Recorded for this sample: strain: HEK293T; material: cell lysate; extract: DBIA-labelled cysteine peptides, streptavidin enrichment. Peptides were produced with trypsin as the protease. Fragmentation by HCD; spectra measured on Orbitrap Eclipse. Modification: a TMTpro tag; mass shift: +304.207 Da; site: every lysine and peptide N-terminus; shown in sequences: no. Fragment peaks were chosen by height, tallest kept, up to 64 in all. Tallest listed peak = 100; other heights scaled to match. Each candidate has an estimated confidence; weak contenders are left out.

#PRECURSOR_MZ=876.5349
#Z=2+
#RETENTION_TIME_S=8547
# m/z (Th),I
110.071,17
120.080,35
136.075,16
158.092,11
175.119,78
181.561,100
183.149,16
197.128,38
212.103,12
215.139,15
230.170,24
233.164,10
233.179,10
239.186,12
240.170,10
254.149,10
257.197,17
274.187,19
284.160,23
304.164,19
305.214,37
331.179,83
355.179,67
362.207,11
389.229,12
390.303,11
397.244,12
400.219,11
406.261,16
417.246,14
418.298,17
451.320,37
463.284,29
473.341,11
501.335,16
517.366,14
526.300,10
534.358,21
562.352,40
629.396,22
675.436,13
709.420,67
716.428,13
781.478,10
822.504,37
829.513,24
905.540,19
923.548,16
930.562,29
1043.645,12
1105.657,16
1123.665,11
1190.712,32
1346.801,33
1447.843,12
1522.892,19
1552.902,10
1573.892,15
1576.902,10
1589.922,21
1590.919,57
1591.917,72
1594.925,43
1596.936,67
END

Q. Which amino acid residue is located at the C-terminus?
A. R, that is, arginine.

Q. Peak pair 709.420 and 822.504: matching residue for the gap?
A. A difference of 113.084 is observed; it matches leucine or isoleucine (L/I), residue mass 113.084.

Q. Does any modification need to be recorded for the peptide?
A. Nope.

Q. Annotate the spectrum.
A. 175.119 y1 +R | 304.164 y2 +E | 417.246 y3 +L | 629.396 y5 +IV | 716.428 y6 +S | 829.513 y7 +L | 930.562 y8 +T | 1043.645 y9 +I | 1190.712 y10 +F | 1346.801 y12 +GV | 406.261 b1 +T | 463.284 b2 +G | 562.352 b3 +V | 709.420 b4 +F | 822.504 b5 +I | 923.548 b6 +T | 1123.665 b8 +LS | 158.092 y1-NH3 | 400.219 y3-NH3 | 905.540 b6-H2O | 1105.657 b8-H2O | 534.358 a3 | 362.207 FIT internal | 120.080 Imm-F | 305.214 tag ion

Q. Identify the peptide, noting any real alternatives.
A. TGVFITLSIVLER - almost certain, 99%

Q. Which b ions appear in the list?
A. b1, b2, b3, b4, b5, b6 and b8.

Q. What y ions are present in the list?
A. y1, y2, y3, y5, y6, y7, y8, y9, y10 and y12.

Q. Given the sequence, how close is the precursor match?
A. The theoretical value, m/z 876.5332, yields a relative error of +2.0 ppm.

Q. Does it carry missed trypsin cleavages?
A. No missed cleavages.